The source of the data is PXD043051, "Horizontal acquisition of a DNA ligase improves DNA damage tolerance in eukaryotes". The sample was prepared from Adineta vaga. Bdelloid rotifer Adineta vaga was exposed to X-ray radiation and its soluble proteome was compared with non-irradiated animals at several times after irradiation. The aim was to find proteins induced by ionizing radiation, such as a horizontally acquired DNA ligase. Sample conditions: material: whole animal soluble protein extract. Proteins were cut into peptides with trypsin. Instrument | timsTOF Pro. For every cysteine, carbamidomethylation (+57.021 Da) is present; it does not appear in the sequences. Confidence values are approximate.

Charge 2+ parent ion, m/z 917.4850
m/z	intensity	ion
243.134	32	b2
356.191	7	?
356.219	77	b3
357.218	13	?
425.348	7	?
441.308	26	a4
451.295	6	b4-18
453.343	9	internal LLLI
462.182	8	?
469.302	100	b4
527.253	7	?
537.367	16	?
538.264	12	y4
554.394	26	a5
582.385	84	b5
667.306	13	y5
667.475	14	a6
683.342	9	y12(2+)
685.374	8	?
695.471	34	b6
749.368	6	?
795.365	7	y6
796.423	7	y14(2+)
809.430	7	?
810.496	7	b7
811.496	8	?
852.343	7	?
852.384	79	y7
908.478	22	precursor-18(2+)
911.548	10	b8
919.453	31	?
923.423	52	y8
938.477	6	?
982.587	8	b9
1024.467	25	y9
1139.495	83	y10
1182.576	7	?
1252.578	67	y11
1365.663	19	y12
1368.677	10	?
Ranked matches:
- IELLLIDTAGQEEYAR | 99%
Mods: none
Monoisotopic mass: 1832.9520 Da
Error: +1.9 ppm
Explained intensity: 85%
Bonds covered: 11 of 15
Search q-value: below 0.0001
Precursor neutral mass: 1832.955 Da
Order not fixed by the main ion series: I1-E2, E13-R16